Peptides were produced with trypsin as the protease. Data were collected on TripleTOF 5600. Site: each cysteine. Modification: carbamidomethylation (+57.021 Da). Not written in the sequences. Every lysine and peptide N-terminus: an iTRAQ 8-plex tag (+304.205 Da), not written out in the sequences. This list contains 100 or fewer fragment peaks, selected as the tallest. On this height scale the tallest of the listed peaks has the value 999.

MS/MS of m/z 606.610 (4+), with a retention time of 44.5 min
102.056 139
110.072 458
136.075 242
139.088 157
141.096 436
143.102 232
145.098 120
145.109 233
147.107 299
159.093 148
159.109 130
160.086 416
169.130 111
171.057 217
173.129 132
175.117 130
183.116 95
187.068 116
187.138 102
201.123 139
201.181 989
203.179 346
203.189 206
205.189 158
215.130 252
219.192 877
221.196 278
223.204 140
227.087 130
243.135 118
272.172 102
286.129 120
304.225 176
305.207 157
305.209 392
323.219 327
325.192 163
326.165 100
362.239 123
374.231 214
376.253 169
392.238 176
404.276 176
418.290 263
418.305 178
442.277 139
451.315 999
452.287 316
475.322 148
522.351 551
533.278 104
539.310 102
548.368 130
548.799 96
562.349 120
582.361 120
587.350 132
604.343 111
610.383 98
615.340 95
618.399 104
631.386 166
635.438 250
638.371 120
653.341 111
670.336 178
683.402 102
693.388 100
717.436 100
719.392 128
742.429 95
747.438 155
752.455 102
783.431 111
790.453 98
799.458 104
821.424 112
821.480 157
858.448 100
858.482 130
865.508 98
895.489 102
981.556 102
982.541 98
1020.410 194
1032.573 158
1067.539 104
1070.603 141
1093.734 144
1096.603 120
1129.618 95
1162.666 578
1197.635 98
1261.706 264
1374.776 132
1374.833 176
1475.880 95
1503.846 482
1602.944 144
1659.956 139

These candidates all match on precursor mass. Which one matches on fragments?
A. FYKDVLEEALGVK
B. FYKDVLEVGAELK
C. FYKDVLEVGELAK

C
Matching the b and y ions to the spectrum gives 7 for A, 9 for B and 11 for C.

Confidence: near certain
Identified fragments: y(1) at 451.32, b(4) at 1162.67, y(2) at 522.35, b(7) at 1503.85, b(1) at 452.29, y(3) at 635.44, immonium Y at 136.08, y(4)-NH3^2 at 374.23, b(6) at 1374.83, y(9)^2 at 631.39, y(7)-NH3 at 1032.57, b(9)-H2O^2 at 821.48, b(8) at 1602.94, b(9) at 1659.96, immonium E at 102.06, a(2) at 587.35, b(2) at 615.34